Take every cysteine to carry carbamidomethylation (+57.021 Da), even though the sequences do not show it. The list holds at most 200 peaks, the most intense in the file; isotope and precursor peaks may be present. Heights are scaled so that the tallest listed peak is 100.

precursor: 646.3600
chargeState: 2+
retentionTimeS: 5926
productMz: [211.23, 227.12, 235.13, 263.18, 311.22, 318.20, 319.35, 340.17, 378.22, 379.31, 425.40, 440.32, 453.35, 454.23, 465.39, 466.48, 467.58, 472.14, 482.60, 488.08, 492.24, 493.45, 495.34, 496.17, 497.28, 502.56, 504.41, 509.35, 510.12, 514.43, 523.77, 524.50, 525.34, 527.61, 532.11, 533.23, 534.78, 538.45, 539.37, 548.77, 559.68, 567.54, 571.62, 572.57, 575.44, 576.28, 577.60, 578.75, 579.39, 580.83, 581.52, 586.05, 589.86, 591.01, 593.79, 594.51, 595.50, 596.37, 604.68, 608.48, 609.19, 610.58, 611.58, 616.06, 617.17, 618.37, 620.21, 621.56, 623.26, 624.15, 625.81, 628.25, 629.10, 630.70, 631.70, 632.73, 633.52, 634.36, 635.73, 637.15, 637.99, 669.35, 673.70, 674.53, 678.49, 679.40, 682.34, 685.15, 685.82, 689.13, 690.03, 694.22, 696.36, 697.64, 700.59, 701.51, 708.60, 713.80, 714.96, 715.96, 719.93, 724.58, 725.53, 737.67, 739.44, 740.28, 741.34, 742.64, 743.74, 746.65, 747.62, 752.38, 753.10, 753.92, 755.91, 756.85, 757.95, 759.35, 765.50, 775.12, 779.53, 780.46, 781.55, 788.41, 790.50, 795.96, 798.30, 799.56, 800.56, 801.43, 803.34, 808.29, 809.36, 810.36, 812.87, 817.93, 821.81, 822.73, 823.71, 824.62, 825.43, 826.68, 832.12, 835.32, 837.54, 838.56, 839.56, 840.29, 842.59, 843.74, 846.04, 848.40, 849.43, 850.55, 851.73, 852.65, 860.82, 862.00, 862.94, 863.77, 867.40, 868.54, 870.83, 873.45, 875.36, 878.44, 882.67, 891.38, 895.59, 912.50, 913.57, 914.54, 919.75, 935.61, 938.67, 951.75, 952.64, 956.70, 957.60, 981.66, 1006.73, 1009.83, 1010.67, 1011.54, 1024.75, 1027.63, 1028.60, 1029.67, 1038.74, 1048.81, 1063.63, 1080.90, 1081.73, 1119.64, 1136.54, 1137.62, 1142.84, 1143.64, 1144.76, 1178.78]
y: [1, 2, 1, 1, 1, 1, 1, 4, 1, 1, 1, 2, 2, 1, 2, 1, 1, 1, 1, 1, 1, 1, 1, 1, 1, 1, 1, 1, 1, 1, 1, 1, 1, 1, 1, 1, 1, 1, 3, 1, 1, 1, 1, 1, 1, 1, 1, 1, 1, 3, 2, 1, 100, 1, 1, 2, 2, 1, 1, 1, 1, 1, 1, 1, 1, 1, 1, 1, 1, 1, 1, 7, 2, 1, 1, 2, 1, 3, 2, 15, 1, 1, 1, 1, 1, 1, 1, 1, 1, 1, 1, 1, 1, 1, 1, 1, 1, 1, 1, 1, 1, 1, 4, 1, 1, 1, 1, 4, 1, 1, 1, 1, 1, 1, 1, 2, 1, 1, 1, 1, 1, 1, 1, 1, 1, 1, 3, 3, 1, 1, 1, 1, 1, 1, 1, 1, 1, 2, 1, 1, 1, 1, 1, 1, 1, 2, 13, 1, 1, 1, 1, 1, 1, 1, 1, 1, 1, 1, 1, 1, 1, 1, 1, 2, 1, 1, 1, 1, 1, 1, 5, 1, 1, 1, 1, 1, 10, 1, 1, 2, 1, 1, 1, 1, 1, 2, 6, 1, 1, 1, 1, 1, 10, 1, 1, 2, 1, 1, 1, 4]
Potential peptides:
- IPEINWVEGVK[Label:13C(6)15N(2)], probability 99%
Modified residues: a heavy SILAC label on K11; Elemental formula: C54[13C]6H94N12[15N]2O17; Calculated monoisotopic mass: 1290.7063 Da; Precursor error: -0.7 ppm; Share of listed intensity explained: 45%; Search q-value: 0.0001; Organism: Staphylococcus aureus; Neutral mass: 1290.705 Da; Residues whose order the peaks leave open: N5-V7, G9-V10
Explained peaks: 589.86 [y10++], 637.15 [p-H2O++], 839.56 [y7], 1081.73 [y9], 952.64 [y8], 1178.78 [y10], 340.17 [b3], 981.66 [b8], 440.32 [y4], 1137.62 [b10]

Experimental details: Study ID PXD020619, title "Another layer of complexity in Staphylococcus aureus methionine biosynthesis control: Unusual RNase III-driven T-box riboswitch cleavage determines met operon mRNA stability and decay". Sample source (organism): Staphylococcus aureus subsp. aureus str. Newman. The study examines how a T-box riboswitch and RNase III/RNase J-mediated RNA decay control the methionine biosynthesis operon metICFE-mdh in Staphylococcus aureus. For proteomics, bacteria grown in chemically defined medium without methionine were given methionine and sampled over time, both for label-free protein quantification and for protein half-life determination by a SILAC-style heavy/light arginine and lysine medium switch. The peptides come from proteins digested with trypsin. Fragmented by CID. The fragment scans are low resolution (about ±0.5 m/z).